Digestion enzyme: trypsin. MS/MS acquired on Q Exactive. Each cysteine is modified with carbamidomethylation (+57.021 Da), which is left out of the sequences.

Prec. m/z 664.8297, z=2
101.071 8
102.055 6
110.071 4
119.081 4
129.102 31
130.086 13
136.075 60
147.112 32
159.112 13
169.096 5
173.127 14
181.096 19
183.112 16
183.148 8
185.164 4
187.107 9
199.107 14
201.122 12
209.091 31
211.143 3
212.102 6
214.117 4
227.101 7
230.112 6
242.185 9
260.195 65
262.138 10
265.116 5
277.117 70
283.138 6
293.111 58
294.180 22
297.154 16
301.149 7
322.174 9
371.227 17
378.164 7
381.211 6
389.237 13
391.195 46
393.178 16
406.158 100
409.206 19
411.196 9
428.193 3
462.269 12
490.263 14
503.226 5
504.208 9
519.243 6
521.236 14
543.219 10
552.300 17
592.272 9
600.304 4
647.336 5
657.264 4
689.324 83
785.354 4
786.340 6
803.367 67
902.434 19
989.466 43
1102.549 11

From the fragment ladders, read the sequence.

Precursor: m/z 664.8297; charge: 2+; neutral mass: 1327.645 Da.

Take water plus a proton (19.018) as the start and read the y series from the C-terminus:
y1 147.112: +128.094 = K
y2 262.138: +115.026 = D
y3 393.178: +131.040 = M
y4 521.236: +128.058 = Q
y5 592.272: +71.036 = A
y6 689.324: +97.052 = P
y7 803.367: +114.043 = N
y8 902.434: +99.067 = V
y9 989.466: +87.032 = S
y10 1102.549: +113.083 = L/I
Step from the final y ion to the whole peptide (MH+): 226.10 = a gap consistent with E + P

These singly charged ions give only part of the sequence: <gap 226.10>LSVNPAQMDK. L = Leu or Ile.

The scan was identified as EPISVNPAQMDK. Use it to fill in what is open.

The gap of 226.10 is EP, calculated 226.095.
The whole peptide comes to 1327.644 Da, against 1327.645 measured.

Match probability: 99%
Peak identities: y1 (147.112), y2 (262.138), y3 (393.178), y4 (521.236), y5 (592.272), y6 (689.324), y7 (803.367), y8 (902.434), y9 (989.466), y10 (1102.549), y11²⁺ (600.304), b2 (227.101), y1-H2O (129.102), y1-NH3 (130.086), y4-H2O (503.226), y4-NH3 (504.208), y7-H2O (785.354), y7-NH3 (786.340), b2-H2O (209.091), b3-H2O (322.174), b4-H2O (409.206), a1 (102.055), a2 (199.107), internal-NPA (283.138), internal-PAQ (297.154), internal-SVN (301.149), internal-NPAQ (411.196), internal-PAQM (428.193), internal-PAQMD (543.219), imm. Q (101.071)